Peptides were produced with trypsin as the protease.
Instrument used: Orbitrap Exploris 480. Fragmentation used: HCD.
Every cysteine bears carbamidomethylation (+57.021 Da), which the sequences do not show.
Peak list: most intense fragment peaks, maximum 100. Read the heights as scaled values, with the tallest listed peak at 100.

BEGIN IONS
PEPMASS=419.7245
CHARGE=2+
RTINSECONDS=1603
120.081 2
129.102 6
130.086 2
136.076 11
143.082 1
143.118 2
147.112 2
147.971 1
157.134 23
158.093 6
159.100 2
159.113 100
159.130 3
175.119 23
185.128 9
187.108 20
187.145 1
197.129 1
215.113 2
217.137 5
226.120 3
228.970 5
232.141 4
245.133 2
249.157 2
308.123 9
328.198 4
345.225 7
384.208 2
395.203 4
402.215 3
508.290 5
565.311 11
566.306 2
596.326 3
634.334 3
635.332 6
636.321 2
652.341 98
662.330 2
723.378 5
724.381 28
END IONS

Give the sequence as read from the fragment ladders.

Precursor m/z 419.7245 at 2+ works out to 837.434 Da neutral mass.

For the y series, read from the C-terminus and start from water plus a proton (19.018):
y1 175.119: +156.101 = R
y2 232.141: +57.022 = G
y3 345.225: +113.084 = L/I
y4 508.290: +163.065 = Y
y5 565.311: +57.021 = G
y6 652.341: +87.030 = S
Subtracting the last y ion from MH+: 186.10 = a mass that would fit S + V

These steps get as far as [186.10]SGYLGR, leaving the gaps open. Mass does not tell L from I, so L stands for either.

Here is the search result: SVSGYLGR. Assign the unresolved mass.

186.10: SV, 186.100 by calculation
Peptide mass: 837.434 Da (calculated).

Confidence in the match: 99%
Annotation: 136.08 is imm Y, 158.09 is y1-NH3, 159.11 is a2, 175.12 is y1, 187.11 is b2, 215.11 is y2-NH3, 232.14 is y2, 308.12 is internal SGY, 328.20 is y3-NH3, 345.23 is y3, 508.29 is y4, 565.31 is y5, 634.33 is y6-H2O, 652.34 is y6